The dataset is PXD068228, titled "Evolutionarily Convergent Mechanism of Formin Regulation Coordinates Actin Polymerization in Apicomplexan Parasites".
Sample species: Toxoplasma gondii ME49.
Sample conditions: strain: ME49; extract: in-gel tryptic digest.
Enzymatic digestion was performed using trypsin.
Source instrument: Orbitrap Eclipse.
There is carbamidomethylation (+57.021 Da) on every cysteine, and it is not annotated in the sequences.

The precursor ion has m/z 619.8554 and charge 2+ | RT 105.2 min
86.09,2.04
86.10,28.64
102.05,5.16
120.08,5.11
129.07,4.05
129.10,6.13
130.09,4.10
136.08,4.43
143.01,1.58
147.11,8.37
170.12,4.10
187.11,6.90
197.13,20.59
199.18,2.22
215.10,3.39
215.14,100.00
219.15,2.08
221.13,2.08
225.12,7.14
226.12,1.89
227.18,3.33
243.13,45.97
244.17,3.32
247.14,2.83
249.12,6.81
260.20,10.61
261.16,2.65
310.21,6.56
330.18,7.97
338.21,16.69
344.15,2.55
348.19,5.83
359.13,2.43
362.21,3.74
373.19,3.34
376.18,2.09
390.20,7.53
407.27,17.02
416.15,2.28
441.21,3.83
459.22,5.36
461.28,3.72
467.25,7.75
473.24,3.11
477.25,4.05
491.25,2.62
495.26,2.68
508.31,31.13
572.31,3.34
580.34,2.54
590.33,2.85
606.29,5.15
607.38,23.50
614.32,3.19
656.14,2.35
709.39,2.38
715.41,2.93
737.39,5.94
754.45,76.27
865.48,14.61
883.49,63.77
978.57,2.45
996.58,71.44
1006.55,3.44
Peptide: EILEFVTFLK (99%)
Calculated monoisotopic mass: 1237.6958 Da; Precursor mass error: +0.3 ppm; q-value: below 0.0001; Protein: ATP-dependent metallopeptidase HflB subfamily protein (TGME49_202630, S8F993); Organism: Toxoplasma gondii; Order taken from the database: E1-I2
Ion assignments:
| m/z | ion |
|---|---|
| 215.14 | a2 |
| 754.45 | y6 |
| 996.58 | y8 |
| 883.49 | y7 |
| 243.13 | b2 |
| 508.31 | y4 |
| 86.10 | imm(L/I) |
| 607.38 | y5 |
| 407.27 | y3 |
| 338.21 | b3-H2O |
| 865.48 | y7-H2O |
| 260.20 | y2 |
| 147.11 | y1 |
| 330.18 | int FVT-H2O |
| 467.25 | b4-H2O |
| 390.20 | int LEF |
| 225.12 | b2-H2O |
| 249.12 | int TF |
| 129.10 | y1-H2O |
| 348.19 | int FVT |
| 102.05 | a1 |
| 120.08 | imm(F) |
| 130.09 | y1-NH3 |
| 362.21 | int TFL |
| 461.28 | int VTFL |
| 227.18 | int IL |
| 614.32 | b5-H2O |
| 247.14 | int FV |
| 495.26 | int FVTF |
| 261.16 | int FL |
| 978.57 | y8-H2O |
| 199.18 | int IL-CO |
| 376.18 | int EFV |
| 221.13 | int TF-CO |
| 219.15 | int FV-CO |